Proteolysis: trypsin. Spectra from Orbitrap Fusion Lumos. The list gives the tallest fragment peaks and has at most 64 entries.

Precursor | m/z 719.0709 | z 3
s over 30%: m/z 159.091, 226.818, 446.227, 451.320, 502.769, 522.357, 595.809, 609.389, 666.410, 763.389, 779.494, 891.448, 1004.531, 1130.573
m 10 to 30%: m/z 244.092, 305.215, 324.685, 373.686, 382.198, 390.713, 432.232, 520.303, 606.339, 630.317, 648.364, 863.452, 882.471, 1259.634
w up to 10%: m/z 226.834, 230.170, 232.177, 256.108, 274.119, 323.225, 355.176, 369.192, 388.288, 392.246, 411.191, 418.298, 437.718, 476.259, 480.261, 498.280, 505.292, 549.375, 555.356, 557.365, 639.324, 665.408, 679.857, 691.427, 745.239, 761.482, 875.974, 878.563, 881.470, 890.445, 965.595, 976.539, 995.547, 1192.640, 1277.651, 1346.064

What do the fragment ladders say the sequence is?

Neutral mass 2154.191 Da (precursor m/z 719.0709, 3+).

We read the y series from the C-terminus, starting from water plus a proton (19.018):
y1 451.320: +432.302 = K(+304.21)
y2 522.357: +71.037 = A
y3 609.389: +87.032 = S
y4 666.410: +57.021 = G
y5 779.494: +113.084 = L/I
y6 878.563: +99.069 = V
y7 965.595: +87.032 = S
The gap from the last y ion to the whole peptide (MH+) is 1189.60, which corresponds to a gap that this step does not resolve

The b ladder begins at 1.007 (a proton) and is read from the N-terminus:
b1 392.246: +391.239 = S with the terminal +304.21
b2 520.303: +128.057 = Q
b3 648.364: +128.061 = Q
b4 763.389: +115.025 = D
b5 891.448: +128.059 = Q
b6 1004.531: +113.083 = L/I
b8 1277.651: +273.120 = a gap (could be C(+57.02) + L/I, or S + W, in either order)

Given the precursor mass, the b ion at 1004.531 and the y ion at 965.595 break bonds that are 186.08 apart: W

Match = [+304.2071]-SQQDQIWSVLGSAK[+304.2071], mass (calc.) = 2154.193 Da. Note that the steps do not separate L from I.

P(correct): 99%
Fragment annotation: 159.091 = Imm-W; 244.092 = int. QD; 256.108 = int. WS-H2O; 274.119 = int. WS; 305.215 = intact tag; 392.246 = b1; 451.320 = y1; 520.303 = b2; 522.357 = y2; 609.389 = y3; 648.364 = b3; 666.410 = y4; 761.482 = y5-H2O; 763.389 = b4; 779.494 = y5; 863.452 = a5; 878.563 = y6; 891.448 = b5; 965.595 = y7; 976.539 = a6; 1004.531 = b6; 1259.634 = b8-H2O; 1277.651 = b8